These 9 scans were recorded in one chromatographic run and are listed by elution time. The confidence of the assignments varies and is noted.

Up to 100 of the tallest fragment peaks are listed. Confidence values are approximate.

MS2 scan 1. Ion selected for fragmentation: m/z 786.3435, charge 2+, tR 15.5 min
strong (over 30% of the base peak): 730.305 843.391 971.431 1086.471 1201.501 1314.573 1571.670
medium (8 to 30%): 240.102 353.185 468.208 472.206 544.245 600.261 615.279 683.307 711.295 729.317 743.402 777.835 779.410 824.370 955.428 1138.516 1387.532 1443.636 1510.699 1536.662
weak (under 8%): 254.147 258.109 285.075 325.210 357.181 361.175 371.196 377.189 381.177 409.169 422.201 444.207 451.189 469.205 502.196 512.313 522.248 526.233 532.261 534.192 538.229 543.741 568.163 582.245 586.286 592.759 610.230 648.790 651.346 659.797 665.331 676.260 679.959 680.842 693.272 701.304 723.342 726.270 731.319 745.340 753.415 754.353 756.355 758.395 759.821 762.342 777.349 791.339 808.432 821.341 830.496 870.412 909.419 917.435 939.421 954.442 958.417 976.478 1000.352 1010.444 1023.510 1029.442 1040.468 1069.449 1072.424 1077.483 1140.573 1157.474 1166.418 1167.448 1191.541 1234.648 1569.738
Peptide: EQLDNQ[+0.9840]LDAYM[+15.9949]SK
Probability: 80%
Also possible: EQLDN[+0.9840]QLDAYM[+15.9949]SK (15%)
These differ only in where the modification sits.
Measured neutral mass: 1570.672 Da
What each peak is for the first candidate:
* 240.102 = b2-H2O
* 258.109 = b2
* 353.185 = b3-H2O
* 371.196 = b3
* 381.177 = y3
* 422.201 = y7^2+
* 468.208 = b4-H2O
* 472.206 = internal LDNQ[+0.9840]
* 526.233 = y4-H2O
* 543.741 = y9^2+
* 544.245 = y4
* 582.245 = b5-H2O
* 600.261 = b5
* 615.279 = y5
* 648.790 = y11-H2O^2+
* 701.304 = a6
* 711.295 = b6-H2O
* 729.317 = b6
* 730.305 = y6
* 777.349 = precursor-H2O^2+
* 777.835 = precursor-NH3^2+
* 824.370 = b7-H2O
* 843.391 = y7
* 939.421 = b8-H2O
* 954.442 = y8-H2O
* 1010.444 = b9-H2O
* 1069.449 = y9-NH3
* 1086.471 = y9
* 1201.501 = y10
* 1314.573 = y11

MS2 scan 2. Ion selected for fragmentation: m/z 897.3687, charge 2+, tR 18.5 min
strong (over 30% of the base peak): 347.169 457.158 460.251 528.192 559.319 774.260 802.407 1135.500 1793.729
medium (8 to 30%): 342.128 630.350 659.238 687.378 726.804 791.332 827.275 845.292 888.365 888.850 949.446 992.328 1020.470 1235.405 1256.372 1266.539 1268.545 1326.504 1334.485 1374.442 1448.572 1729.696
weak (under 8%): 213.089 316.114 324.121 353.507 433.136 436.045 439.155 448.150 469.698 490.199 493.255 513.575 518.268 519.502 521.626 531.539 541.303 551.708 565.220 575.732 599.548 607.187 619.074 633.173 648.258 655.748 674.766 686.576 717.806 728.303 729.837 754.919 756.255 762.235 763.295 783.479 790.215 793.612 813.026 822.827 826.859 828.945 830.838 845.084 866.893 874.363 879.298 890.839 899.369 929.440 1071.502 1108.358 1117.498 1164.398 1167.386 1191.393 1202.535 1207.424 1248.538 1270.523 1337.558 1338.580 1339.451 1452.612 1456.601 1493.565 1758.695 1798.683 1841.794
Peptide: [+26.0157]-DAEDAMDAM[+15.9949]DGAVLDGR
Probability: 90%
PTMs: an acetaldehyde adduct on the N-terminus and oxidation on M9 | Calculated mass: 1792.7244 Da | Explained intensity: 78% | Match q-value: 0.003 | Measured neutral mass: 1792.723 Da
What each peak is:
* 213.089 = b2
* 316.114 = internal AED
* 324.121 = b3-H2O
* 342.128 = b3
* 347.169 = y3
* 433.136 = internal DAMD
* 457.158 = b4
* 460.251 = y4
* 528.192 = b5
* 541.303 = y5-H2O
* 559.319 = y5
* 630.350 = y6
* 659.238 = b6
* 687.378 = y7
* 717.806 = y14-H2O^2+
* 726.804 = y14^2+
* 756.255 = b7-H2O
* 774.260 = b7
* 791.332 = y15^2+
* 802.407 = y8
* 826.859 = y16^2+
* 827.275 = b8-H2O
* 845.292 = b8
* 888.365 = precursor-H2O^2+
* 888.850 = precursor-NH3^2+
* 949.446 = y9
* 992.328 = b9
* 1020.470 = y10
* 1071.502 = y11-CH4SO
* 1117.498 = y11-H2O
* 1135.500 = y11
* 1164.398 = b11
* 1207.424 = a12
* 1235.405 = b12
* 1248.538 = y12-H2O
* 1266.539 = y12
* 1334.485 = b13
* 1337.558 = y13
* 1452.612 = y14
* 1793.729 = precursor

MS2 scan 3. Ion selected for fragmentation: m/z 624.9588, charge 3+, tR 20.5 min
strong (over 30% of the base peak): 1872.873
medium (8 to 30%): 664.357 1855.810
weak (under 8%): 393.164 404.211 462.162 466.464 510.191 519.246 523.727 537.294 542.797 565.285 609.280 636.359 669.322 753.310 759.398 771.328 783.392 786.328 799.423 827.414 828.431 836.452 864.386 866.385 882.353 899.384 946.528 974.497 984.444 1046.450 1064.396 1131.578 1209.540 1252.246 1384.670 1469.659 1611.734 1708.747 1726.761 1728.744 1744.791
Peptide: RGFGFVYFQN[+0.9840]HDAADK
Probability: 98%
PTMs: deamidation on N10 | Calculated mass: 1871.8591 Da | Explained intensity: 82% | Measured neutral mass: 1871.855 Da
What each peak is:
* 404.211 = y4
* 519.246 = y5
* 523.727 = y9^2+
* 537.294 = a5
* 565.285 = b5
* 609.280 = b10^2+
* 636.359 = a6
* 664.357 = b6
* 753.310 = y7-H2O
* 771.328 = y7
* 799.423 = a7
* 827.414 = b7
* 882.353 = y8-NH3
* 899.384 = y8
* 974.497 = b8
* 1046.450 = y9
* 1209.540 = y10
* 1469.659 = b12
* 1611.734 = b14
* 1708.747 = b15-H2O
* 1726.761 = b15
* 1872.873 = precursor

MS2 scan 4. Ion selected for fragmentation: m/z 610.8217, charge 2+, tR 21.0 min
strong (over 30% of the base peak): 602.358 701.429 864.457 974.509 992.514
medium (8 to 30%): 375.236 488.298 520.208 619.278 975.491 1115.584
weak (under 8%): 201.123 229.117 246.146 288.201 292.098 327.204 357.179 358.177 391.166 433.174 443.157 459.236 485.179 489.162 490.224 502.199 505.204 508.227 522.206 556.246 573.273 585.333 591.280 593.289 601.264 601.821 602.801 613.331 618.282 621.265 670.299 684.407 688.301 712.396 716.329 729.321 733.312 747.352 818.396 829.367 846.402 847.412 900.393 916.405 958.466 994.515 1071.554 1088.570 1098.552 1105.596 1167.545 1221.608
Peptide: DLQM[+31.9898]VNISLR
Probability: 90%
PTMs: dioxidation on M4 | Calculated mass: 1219.6231 Da | Explained intensity: 83% | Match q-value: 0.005 | Measured neutral mass: 1219.629 Da
What each peak is:
* 201.123 = a2
* 229.117 = b2
* 288.201 = y2
* 327.204 = internal VNI
* 357.179 = b3
* 375.236 = y3
* 391.166 = internal QM[+31.9898]V
* 502.199 = b4-H2O
* 505.204 = internal QM[+31.9898]VN
* 520.208 = b4
* 585.333 = y5-NH3
* 591.280 = a5
* 601.264 = b5-H2O
* 601.821 = precursor-H2O^2+
* 602.358 = y5
* 619.278 = b5
* 684.407 = y6-NH3
* 701.429 = y6
* 733.312 = b6
* 829.367 = b7-NH3
* 846.402 = b7
* 864.457 = y7
* 916.405 = b8-NH3
* 974.509 = y8-H2O
* 975.491 = y8-NH3
* 992.514 = y8
* 1088.570 = y9-NH3
* 1105.596 = y9

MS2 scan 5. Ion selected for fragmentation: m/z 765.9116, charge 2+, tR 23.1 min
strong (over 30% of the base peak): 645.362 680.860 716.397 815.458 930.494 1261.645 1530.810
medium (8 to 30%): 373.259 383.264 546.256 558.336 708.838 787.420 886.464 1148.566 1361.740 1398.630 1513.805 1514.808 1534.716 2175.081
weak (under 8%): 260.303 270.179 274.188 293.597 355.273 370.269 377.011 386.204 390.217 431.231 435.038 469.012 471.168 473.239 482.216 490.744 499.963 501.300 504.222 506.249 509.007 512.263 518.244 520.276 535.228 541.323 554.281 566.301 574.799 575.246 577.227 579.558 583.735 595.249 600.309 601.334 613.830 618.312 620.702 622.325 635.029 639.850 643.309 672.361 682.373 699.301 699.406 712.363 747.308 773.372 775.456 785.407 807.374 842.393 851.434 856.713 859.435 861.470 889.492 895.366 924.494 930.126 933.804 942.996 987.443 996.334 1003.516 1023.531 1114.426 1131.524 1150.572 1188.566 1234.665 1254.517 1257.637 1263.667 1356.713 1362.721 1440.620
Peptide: AVVLW[+31.9898]DVASGQVVR
Probability: 90%
PTMs: dioxidation on W5 | Calculated mass: 1529.8202 Da | Explained intensity: 58% | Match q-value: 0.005 | Measured neutral mass: 1529.809 Da
What each peak is:
* 270.179 = b3
* 274.188 = y2
* 373.259 = y3
* 383.264 = b4
* 431.231 = internal VLW[+31.9898]
* 546.256 = internal VLW[+31.9898]D
* 558.336 = y5
* 574.799 = y10^2+
* 601.334 = b5
* 622.325 = y11-H2O^2+
* 645.362 = y6
* 672.361 = y12-NH3^2+
* 680.860 = y12^2+
* 716.397 = y7
* 815.458 = y8
* 886.464 = b8
* 930.494 = y9
* 1131.524 = y10-NH3
* 1148.566 = y10
* 1257.637 = b12
* 1261.645 = y11
* 1356.713 = b13

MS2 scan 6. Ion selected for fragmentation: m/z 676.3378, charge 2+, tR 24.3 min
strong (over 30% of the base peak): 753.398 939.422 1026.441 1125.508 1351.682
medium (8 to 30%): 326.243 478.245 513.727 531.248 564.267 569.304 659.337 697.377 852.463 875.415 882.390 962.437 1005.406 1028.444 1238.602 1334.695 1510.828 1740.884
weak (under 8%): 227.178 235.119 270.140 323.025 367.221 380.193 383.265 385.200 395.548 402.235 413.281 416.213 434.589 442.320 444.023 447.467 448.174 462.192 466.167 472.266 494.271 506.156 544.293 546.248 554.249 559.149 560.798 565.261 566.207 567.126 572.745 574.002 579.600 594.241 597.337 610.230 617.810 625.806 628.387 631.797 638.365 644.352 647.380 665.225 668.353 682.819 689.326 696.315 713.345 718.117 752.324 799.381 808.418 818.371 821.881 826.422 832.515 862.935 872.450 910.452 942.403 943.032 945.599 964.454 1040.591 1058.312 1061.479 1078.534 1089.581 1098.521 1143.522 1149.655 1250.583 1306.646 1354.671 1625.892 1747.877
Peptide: LLVSGWW[+31.9898]GM[+15.9949]VR
Probability: 90%
PTMs: dioxidation on W7 and oxidation on M9 | Calculated mass: 1350.6754 Da | Explained intensity: 44% | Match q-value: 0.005 | Measured neutral mass: 1350.661 Da
What each peak is:
* 227.178 = b2
* 326.243 = b3
* 413.281 = b4
* 478.245 = y4
* 513.727 = y8^2+
* 554.249 = y9-H2O^2+
* 638.365 = b6-H2O
* 696.315 = y5
* 875.415 = y7-CH4SO
* 882.390 = y6
* 939.422 = y7
* 1026.441 = y8
* 1125.508 = y9
* 1238.602 = y10
* 1351.682 = precursor

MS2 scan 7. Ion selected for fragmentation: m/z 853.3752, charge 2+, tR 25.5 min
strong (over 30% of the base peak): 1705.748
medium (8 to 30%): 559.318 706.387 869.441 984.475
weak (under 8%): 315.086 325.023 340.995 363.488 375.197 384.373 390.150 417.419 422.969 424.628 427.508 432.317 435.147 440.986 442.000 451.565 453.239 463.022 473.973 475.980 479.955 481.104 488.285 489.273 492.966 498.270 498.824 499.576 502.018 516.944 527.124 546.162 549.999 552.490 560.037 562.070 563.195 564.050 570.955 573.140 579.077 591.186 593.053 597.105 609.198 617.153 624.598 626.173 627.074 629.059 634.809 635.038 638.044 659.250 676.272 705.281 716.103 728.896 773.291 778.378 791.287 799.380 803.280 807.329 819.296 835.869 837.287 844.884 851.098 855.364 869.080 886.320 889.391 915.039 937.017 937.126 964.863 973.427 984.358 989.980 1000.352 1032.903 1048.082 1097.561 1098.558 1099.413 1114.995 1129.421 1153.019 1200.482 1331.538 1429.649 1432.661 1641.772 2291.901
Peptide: EM[+15.9949]NW[+31.9898]LDYFALGGNK
Probability: 85%
PTMs: oxidation on M2 and dioxidation on W4 | Calculated mass: 1704.7454 Da | Explained intensity: 52% | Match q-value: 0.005 | Measured neutral mass: 1704.736 Da
What each peak is:
* 375.197 = y4
* 488.285 = y5
* 559.318 = y6
* 591.186 = b4-H2O
* 609.198 = b4
* 706.387 = y7
* 819.296 = b6-H2O
* 869.441 = y8
* 984.475 = y9
* 1000.352 = b7
* 1097.561 = y10
* 1129.421 = b8-H2O
* 1200.482 = b9-H2O
* 1331.538 = b10
* 1429.649 = y12
* 1705.748 = precursor

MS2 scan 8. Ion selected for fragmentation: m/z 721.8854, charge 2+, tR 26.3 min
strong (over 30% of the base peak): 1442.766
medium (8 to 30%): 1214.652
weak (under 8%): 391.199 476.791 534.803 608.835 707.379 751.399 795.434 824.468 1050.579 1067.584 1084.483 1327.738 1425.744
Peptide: DIFN[+0.9840]KGFGFGLVK
Probability: 90%
PTMs: deamidation on N4 | Calculated mass: 1441.7606 Da | Explained intensity: 89% | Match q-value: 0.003 | Measured neutral mass: 1441.756 Da
What each peak is:
* 824.468 = y8
* 1067.584 = y10
* 1214.652 = y11
* 1327.738 = y12
* 1442.766 = precursor

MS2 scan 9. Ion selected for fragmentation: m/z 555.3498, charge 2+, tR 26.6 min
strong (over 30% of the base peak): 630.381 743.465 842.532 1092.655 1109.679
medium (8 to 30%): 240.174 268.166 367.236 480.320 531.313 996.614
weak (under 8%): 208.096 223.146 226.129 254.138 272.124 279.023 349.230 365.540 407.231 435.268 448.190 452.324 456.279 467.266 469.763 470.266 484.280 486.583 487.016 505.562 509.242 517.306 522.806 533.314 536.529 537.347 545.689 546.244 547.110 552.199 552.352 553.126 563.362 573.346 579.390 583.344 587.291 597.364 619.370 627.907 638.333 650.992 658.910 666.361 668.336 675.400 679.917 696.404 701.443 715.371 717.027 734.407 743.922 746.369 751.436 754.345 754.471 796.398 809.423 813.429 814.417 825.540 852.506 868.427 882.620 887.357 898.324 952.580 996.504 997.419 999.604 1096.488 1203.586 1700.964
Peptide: [+26.0157]-LQVLVGDVLK
Probability: 80%
Measured neutral mass: 1108.685 Da
What each peak is:
* 240.174 = a2
* 268.166 = b2
* 272.124 = internal VGD
* 349.230 = b3-H2O
* 367.236 = b3
* 452.324 = a4
* 456.279 = y4-H2O
* 480.320 = b4
* 531.313 = y5
* 579.390 = b5
* 619.370 = b6-NH3
* 630.381 = y6
* 734.407 = b7-NH3
* 743.465 = y7
* 751.436 = b7
* 842.532 = y8
* 952.580 = y9-H2O

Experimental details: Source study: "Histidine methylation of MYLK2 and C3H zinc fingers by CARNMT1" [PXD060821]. The study covers Caenorhabditis elegans and Homo sapiens. Recorded for this sample: strain: Flp-In T-REx 293 (HEK293-derived). Protein digestion was performed with trypsin. The peptides were measured on timsTOF Pro.